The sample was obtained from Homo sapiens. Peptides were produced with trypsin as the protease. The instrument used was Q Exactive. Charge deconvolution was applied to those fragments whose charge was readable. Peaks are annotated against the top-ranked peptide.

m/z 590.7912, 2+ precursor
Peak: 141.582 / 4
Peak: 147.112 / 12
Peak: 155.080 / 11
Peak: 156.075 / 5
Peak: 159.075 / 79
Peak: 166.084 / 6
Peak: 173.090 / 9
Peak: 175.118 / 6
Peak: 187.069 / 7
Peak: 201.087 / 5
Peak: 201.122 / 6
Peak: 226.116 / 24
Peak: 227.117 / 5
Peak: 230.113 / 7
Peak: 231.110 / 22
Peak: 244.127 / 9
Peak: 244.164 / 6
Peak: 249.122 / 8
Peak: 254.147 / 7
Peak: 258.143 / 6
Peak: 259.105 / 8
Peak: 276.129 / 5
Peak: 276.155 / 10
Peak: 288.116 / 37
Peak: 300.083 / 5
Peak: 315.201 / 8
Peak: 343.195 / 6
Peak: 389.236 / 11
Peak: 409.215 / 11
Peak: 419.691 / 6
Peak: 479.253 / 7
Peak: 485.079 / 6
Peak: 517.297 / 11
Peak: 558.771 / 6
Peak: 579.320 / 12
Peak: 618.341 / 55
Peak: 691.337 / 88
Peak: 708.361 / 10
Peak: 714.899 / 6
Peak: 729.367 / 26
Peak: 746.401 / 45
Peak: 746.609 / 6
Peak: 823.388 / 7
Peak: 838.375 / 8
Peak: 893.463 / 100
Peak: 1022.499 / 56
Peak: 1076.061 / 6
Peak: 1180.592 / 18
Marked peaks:
147.112 y1
276.155 y2
389.236 y3
517.297 y4
618.341 y5
746.401 y6
893.463 y7
1022.499 y8
159.075 b2
288.116 b3
258.143 y2-H2O
729.367 y6-NH3
173.090 int(AE-CO)
201.087 int(AE)
230.113 int(QT)
343.195 int(TQL)
Match: SAEFQTQLEK - 90%
Calculated monoisotopic mass: 1179.5772 Da
Precursor error: -7.9 ppm
Share of listed intensity explained: 58%
Backbone bonds with an ion: 8 of 9
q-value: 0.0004
Protein's organism: Homo sapiens
Precursor neutral mass: 1179.568 Da
Stretches of unproven order: S1-A2